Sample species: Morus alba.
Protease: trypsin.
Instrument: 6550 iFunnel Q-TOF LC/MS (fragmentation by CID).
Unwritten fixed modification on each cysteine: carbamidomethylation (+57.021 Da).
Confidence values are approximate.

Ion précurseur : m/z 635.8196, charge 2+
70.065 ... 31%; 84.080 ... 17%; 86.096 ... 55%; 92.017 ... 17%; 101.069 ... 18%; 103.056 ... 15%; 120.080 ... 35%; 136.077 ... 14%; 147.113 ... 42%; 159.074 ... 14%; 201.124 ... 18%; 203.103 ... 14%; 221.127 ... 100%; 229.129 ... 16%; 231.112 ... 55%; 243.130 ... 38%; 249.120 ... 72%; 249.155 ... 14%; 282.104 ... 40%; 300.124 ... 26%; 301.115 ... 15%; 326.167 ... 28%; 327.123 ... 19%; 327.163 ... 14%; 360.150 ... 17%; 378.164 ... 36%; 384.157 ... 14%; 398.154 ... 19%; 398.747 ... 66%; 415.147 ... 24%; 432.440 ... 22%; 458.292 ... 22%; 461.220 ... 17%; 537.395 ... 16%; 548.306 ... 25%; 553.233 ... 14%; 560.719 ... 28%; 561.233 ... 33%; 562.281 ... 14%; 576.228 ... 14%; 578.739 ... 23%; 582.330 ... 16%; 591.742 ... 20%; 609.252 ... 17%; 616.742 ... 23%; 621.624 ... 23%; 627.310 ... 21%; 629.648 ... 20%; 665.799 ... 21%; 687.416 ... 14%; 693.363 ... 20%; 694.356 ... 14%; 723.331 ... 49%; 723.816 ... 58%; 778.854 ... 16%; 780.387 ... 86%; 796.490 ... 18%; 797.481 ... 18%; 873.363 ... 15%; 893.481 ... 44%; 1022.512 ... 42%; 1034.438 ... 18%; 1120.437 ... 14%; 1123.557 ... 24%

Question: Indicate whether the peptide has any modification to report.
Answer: Modifications to report: none.

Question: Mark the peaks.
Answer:
mz,ion
147.113,y1
693.363,y6
780.387,y7
893.481,y8
1022.512,y9
1123.557,y10
562.281,y10++
249.120,b2
378.164,b3
231.112,b2-H2O
360.150,b3-H2O
221.127,a2
627.310,prec-NH3++
84.080,imm. K-NH3
86.096,imm. L/I
120.080,imm. F

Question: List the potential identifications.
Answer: FTELSGNDIFK (99%)

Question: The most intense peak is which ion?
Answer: The ion a2 gives the peak at m/z 221.127; it corresponds to the first 2 residues (FT), charge 1+, minus CO.